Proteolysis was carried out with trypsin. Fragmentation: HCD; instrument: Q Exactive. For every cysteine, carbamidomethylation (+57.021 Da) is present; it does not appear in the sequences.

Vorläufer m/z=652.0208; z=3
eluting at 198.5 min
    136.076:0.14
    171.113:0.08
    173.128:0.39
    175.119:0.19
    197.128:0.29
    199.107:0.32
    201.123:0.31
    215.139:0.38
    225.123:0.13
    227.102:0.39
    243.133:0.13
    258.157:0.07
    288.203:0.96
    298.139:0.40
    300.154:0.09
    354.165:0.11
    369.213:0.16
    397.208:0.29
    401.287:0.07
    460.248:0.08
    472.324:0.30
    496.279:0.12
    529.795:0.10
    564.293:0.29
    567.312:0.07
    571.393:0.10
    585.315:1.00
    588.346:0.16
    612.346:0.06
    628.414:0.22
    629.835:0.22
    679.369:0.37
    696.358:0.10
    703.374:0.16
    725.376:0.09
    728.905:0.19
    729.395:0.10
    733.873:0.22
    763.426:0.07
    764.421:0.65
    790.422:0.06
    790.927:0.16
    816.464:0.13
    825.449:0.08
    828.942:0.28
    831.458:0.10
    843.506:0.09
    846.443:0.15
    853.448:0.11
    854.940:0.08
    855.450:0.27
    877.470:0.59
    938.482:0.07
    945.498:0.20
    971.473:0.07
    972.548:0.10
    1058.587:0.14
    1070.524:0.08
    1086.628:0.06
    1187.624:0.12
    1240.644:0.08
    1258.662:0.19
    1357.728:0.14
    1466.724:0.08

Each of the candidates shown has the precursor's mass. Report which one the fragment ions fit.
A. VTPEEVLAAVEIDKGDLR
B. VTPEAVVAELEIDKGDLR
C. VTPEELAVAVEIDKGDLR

Chosen: B (VTPEAVVAELEIDKGDLR). b and y ions matched to peaks: 11 for A, 19 for B and 11 for C.

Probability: 99%
Identified fragments:
| m/z | ion |
|---|---|
| 171.113 | internal-AV |
| 173.128 | a2 |
| 175.119 | y1 |
| 199.107 | internal-TP |
| 201.123 | b2 |
| 215.139 | internal-EL-CO |
| 225.123 | internal-EL-H2O |
| 227.102 | internal-PE |
| 243.133 | internal-EL |
| 288.203 | y2 |
| 298.139 | internal-PEA |
| 300.154 | internal-EAV |
| 397.208 | internal-PEAV |
| 460.248 | y4 |
| 496.279 | internal-PEAVV |
| 529.795 | y9++ |
| 567.312 | internal-PEAVVA |
| 585.315 | y10-H2O++ |
| 588.346 | y5 |
| 629.835 | y11++ |
| 679.369 | y12++ |
| 703.374 | y6 |
| 728.905 | y13++ |
| 764.421 | y14++ |
| 816.464 | y7 |
| 828.942 | y15++ |
| 877.470 | y16++ |
| 945.498 | y8 |
| 1058.587 | y9 |
| 1187.624 | y10 |
| 1240.644 | y11-H2O |
| 1258.662 | y11 |
| 1357.728 | y12 |